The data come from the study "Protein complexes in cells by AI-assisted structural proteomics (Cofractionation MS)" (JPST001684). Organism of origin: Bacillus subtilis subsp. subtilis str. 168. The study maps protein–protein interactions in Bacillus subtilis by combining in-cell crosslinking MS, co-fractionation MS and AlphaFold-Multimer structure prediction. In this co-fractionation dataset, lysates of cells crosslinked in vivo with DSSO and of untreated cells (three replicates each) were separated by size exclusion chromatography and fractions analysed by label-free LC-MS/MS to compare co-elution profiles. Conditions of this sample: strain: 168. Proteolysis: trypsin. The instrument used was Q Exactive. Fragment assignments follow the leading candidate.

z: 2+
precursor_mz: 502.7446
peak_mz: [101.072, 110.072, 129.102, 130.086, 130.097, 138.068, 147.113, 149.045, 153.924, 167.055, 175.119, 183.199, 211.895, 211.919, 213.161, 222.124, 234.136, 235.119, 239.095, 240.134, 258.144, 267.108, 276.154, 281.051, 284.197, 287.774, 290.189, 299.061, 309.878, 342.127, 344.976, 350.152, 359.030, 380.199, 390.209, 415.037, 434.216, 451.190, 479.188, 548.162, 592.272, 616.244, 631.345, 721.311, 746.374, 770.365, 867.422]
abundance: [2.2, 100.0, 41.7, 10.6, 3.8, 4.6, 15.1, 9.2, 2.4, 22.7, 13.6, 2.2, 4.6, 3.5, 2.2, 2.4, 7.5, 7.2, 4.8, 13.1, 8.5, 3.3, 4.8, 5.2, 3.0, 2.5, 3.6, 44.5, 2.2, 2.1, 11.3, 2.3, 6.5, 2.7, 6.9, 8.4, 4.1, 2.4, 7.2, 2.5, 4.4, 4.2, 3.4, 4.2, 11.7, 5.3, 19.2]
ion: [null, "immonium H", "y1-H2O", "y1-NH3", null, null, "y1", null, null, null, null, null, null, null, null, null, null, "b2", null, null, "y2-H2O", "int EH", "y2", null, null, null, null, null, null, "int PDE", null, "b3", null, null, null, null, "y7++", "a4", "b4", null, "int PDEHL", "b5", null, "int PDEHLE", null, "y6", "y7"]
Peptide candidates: {"HPDEHLEK": 0.99}
Modifications: none
Monoisotopic mass: 1003.4723 Da
Precursor error: +2.3 ppm
Bond coverage: 7 of 7
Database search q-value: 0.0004
Protein match: 5-methyltetrahydropteroyltriglutamate--homocysteine methyltransferase (metE, P80877)
Neutral mass: 1003.475 Da
Order not fixed by the main ion series: none